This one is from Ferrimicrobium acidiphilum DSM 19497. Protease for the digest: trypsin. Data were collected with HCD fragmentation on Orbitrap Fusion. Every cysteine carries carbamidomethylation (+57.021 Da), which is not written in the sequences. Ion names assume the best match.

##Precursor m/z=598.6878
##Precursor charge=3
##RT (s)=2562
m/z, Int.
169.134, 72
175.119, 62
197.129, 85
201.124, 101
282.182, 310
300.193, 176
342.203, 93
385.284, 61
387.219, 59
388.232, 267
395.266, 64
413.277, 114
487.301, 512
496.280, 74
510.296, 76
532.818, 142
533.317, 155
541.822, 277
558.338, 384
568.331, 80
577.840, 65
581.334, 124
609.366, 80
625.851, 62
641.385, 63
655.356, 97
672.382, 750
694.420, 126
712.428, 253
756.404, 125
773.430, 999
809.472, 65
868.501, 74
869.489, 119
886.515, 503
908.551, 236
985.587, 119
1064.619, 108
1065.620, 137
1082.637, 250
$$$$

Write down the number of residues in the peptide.
17 amino acid residues.

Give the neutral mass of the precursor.
1793.042 Da, the result of (m/z minus 1.00728) times 3.

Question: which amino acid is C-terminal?
R, arginine.

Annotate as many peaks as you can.
175.119 is y1; 388.232 is y3; 487.301 is y4; 558.338 is y5; 672.382 is y6; 773.430 is y7; 387.219 is y7^2+; 886.515 is y8; 985.587 is y9; 1082.637 is y10; 541.822 is y10^2+; 201.124 is b2; 300.193 is b3; 413.277 is b4; 641.385 is b6; 712.428 is b7; 908.551 is b9; 655.356 is y6-NH3; 756.404 is y7-NH3; 868.501 is y8-H2O; 869.489 is y8-NH3; 1064.619 is y10-H2O; 532.818 is y10-H2O^2+; 568.331 is y11-H2O^2+; 625.851 is y12-H2O^2+; 282.182 is b3-H2O; 395.266 is b4-H2O; 694.420 is b7-H2O; 385.284 is a4; 169.134 is internal PV-CO; 197.129 is internal PV; 342.203 is internal LLD; 533.317 is y10-H2O^2+ 13C; 1065.620 is y10-H2O 13C

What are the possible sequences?
  LSVLLDAPVLTNAVNVR	almost certain

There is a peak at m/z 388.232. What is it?
That peak, m/z 388.232, is y3: the last 3 residues (NVR), charge 1+.

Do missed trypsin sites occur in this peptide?
No site was missed.

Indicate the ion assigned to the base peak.
For m/z 773.430, the assignment is y7: the last 7 residues (TNAVNVR), charge 1+.

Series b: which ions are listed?
b2, b3, b4, b6, b7 and b9.